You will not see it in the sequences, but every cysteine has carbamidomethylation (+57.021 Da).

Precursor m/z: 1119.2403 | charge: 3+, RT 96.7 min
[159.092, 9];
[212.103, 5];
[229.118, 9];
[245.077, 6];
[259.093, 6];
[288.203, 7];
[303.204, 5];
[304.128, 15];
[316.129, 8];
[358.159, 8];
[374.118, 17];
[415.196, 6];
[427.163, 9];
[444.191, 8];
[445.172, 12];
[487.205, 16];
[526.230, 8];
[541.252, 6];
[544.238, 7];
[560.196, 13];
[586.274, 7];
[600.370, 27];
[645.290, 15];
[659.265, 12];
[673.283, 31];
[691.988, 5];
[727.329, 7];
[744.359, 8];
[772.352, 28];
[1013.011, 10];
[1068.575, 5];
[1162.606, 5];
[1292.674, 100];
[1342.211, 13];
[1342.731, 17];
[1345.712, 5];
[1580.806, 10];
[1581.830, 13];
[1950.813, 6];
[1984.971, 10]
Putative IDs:
#1 LDEEWVPYSTSASLYIRPTFIGTEPSLGVK	90%
Modifications: none
Theoretical neutral mass: 3354.7024 Da
Fragment assignments:
ion	m/z
imm(W)	159.092
b2	229.118
DE internal	245.077
EE internal	259.093
y3	303.204
EW internal	316.129
b3	358.159
DEE internal	374.118
EWV internal	415.196
EEW-H2O internal	427.163
EEW internal	445.172
b4	487.205
EEWV internal	544.238
DEEW internal	560.196
y6	600.370
a5	645.290
b5	673.283
a6	744.359
b6	772.352
y20(2+)	1068.575
y22(2+)	1162.606
y24(2+)	1292.674
y25(2+)	1342.211
y13	1345.712

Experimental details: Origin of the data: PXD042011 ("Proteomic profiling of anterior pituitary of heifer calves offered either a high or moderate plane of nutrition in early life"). The sample analysed here came from Bos taurus. Recorded for this sample: material: anterior pituitary; time: 21 weeks of age. The peptides come from proteins digested with trypsin. For these measurements the instrument was Q Exactive HF and fragmentation was done by HCD.